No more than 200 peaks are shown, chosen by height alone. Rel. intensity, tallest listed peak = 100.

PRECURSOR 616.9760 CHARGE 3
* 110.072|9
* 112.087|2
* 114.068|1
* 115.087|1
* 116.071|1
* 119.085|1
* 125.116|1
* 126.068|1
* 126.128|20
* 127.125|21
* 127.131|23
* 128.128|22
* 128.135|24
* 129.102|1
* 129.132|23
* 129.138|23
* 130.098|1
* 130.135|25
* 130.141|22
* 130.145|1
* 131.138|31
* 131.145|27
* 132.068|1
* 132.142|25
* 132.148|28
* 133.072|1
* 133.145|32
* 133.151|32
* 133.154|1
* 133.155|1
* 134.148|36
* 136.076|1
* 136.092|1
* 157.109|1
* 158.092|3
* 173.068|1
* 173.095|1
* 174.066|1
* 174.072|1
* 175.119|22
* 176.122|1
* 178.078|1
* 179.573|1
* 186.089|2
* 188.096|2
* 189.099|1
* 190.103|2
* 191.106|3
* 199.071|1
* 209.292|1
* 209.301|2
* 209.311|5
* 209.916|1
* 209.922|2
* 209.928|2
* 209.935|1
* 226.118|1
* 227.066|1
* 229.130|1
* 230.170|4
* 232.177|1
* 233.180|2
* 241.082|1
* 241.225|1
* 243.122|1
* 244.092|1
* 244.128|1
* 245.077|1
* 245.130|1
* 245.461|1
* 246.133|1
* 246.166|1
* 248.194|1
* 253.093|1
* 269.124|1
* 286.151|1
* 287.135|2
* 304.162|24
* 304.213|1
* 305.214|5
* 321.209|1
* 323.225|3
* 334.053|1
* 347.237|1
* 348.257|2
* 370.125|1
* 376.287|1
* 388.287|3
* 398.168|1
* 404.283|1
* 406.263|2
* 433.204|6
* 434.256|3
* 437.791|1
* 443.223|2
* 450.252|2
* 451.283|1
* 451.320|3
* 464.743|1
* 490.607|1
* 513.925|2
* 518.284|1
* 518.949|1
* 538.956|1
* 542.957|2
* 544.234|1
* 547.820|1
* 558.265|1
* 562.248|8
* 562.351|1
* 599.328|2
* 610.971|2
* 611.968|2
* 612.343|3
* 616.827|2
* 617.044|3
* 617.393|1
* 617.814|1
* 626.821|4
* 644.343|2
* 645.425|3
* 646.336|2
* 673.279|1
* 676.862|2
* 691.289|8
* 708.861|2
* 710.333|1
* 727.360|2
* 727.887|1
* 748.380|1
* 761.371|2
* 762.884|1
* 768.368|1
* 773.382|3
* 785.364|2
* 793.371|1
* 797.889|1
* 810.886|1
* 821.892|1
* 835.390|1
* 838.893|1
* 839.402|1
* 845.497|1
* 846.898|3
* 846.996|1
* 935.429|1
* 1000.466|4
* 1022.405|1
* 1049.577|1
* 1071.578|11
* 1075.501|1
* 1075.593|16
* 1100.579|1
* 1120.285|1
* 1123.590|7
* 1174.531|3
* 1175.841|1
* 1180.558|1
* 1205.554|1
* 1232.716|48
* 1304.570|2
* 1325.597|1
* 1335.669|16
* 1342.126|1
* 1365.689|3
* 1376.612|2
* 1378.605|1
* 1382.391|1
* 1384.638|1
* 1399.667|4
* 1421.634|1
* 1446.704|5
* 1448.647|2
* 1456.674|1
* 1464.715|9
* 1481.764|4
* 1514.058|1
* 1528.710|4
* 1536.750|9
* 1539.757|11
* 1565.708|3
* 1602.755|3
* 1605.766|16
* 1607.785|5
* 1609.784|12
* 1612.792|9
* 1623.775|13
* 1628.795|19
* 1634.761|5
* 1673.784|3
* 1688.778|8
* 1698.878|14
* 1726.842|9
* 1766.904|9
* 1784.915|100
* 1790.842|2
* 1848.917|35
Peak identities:
m/z 175.119: y1
m/z 304.162: y2
m/z 433.204: y3
m/z 562.248: y4
m/z 691.289: y5
m/z 1123.590: y6
m/z 626.821: y7 2+
m/z 434.256: b1
m/z 644.343: b5 2+
m/z 708.861: b6 2+
m/z 773.382: b7 2+
m/z 157.109: y1-H2O
m/z 158.092: y1-NH3
m/z 286.151: y2-H2O
m/z 287.135: y2-NH3
m/z 544.234: y4-H2O
m/z 673.279: y5-H2O
m/z 406.263: a1
m/z 610.971: p-H2O 3+
m/z 1848.917: p
m/z 112.087: R-NH3 immonium
m/z 305.214: intact tag
m/z 126.128: tag reporter
m/z 127.125: tag reporter
m/z 127.131: tag reporter
m/z 128.128: tag reporter
m/z 128.135: tag reporter
m/z 129.132: tag reporter
m/z 129.138: tag reporter
m/z 130.135: tag reporter
m/z 130.141: tag reporter
m/z 130.145: tag reporter
m/z 131.138: tag reporter
m/z 131.145: tag reporter
m/z 132.142: tag reporter
m/z 132.148: tag reporter
m/z 133.145: tag reporter
m/z 133.151: tag reporter
m/z 133.154: tag reporter
m/z 133.155: tag reporter
m/z 134.148: tag reporter
m/z 176.122: y1 M+1
Shortlist:
1. (tmtpro)-EM(diox)EK(tmtpro)EEEER	fairly high, 90%
Formula: C63[13C]14H127N15[15N]4O30S
Theoretical neutral mass: 1847.9068 Da
Precursor mass error: -0.3 ppm
Bonds covered: 8 of 8
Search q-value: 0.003
Protein's organism: Python bivittatus

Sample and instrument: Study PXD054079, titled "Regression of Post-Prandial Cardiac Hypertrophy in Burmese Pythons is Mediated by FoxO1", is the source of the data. Source organism: Python bivittatus. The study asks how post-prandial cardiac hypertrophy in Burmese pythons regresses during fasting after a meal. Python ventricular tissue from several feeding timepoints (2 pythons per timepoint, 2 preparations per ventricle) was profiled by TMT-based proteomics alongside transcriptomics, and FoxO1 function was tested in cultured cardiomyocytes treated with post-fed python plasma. Sample details: material: heart ventricle tissue; mixed: pooled feeding timepoints (TMT multiplex). Protein cleavage by trypsin. Acquisition instrument: Q Exactive HF-X. Multiply charged fragments may be listed at their singly charged m/z, since the data were charge-deconvoluted.